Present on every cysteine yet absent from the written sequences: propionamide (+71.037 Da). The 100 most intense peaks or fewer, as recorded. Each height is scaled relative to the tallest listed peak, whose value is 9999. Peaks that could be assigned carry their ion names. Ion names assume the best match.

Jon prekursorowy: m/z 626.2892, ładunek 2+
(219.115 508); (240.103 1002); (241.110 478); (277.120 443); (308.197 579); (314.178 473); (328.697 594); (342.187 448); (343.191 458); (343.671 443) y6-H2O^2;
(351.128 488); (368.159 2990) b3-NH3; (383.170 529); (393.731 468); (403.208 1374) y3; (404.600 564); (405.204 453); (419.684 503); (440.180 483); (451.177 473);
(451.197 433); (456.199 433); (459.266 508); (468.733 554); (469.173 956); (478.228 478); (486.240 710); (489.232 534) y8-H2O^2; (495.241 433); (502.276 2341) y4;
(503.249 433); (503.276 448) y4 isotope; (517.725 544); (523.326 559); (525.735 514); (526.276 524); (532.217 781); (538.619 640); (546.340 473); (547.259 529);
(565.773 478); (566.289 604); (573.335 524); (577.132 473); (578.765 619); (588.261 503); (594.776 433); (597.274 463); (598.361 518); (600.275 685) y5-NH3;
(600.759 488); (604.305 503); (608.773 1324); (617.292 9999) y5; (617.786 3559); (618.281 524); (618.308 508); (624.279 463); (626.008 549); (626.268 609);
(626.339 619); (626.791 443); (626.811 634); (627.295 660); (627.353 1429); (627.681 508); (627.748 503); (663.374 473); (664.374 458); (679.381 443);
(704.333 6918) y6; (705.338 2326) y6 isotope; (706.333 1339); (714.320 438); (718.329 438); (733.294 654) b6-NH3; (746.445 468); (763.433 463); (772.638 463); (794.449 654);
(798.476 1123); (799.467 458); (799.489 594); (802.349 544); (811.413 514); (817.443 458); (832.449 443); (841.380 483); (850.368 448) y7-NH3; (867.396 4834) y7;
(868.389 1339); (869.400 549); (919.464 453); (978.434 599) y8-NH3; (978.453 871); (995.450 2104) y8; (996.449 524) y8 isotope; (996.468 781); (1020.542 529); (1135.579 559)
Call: QQQYSDVNNR
Confidence in the match: 0.99
Other possibilities: -
Modifications: none | Precursor mass error: -0.1 ppm | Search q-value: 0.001 | Protein's organism: Homo sapiens | Measured neutral mass: 1250.564 Da | Cleavage: one end was not made by the enzyme

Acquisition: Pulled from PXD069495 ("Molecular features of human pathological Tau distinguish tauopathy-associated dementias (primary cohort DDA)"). The sample is from Homo sapiens. Proteolytic enzyme: trypsin. The experiment used timsTOF Pro as its mass spectrometer.